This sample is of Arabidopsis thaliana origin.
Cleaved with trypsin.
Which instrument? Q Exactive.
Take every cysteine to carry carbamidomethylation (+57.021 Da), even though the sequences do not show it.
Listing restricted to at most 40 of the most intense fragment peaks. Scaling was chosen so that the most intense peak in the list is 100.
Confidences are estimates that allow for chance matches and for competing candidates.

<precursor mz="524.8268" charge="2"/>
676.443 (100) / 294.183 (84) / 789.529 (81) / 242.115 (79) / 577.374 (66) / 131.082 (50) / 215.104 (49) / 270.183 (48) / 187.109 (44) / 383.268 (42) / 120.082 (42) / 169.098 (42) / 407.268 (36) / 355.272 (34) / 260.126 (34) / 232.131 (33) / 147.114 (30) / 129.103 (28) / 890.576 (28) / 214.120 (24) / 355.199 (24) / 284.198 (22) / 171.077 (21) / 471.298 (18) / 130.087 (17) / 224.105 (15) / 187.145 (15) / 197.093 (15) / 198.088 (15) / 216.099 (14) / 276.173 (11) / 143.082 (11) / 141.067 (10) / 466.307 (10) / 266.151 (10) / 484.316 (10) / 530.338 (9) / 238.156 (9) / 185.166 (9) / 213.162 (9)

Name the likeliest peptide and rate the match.
#1 GTTIVGLIFK (0.99)

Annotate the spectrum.
imm(F) at 120.082, y1-18 at 129.103, y1-17 at 130.087, a2 at 131.082, b2-18 at 141.067, y1 at 147.114, internal IV-28 at 185.166, internal IV at 213.162, a3 at 232.131, b3-18 at 242.115, b3 at 260.126, internal IVG at 270.183, y2-18 at 276.173, internal GLI at 284.198, y2 at 294.183, b4-18 at 355.199, internal IVGL at 383.268, y3 at 407.268, y5 at 577.374, y6 at 676.443, y7 at 789.529, y8 at 890.576

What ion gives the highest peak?
m/z 676.443 is due to y6, that is, the last 6 residues (VGLIFK), charge 1+.

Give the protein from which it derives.
Proteasome subunit beta type-7-A (PBB1, O23710), residues 39 to 48; it is shared, with other genes numbering 4.